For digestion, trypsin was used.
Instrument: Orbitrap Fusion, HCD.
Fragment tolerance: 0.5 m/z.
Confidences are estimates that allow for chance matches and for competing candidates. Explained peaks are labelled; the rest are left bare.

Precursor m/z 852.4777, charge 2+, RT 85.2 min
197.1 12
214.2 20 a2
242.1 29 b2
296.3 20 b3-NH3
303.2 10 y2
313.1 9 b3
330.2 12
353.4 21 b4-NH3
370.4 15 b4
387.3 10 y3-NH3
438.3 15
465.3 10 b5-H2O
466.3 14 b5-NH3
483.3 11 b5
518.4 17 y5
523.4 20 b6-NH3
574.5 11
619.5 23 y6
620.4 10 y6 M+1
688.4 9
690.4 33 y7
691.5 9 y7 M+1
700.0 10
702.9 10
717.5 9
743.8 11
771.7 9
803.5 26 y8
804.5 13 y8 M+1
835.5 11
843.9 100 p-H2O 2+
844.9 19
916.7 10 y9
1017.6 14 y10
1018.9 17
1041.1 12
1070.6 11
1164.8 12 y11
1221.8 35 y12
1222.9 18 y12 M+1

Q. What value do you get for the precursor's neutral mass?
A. The calculation (m/z − 1.00728) × 2 returns 1702.941 Da.

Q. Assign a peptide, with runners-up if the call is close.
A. QLAGLGFTILATGGTQR
Reliability: secure

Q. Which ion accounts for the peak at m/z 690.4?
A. The identity of the m/z 690.4 peak is y7: the last 7 residues (ATGGTQR), charge 1+.

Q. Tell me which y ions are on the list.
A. y2, y5, y6, y7, y8, y9, y10, y11 and y12.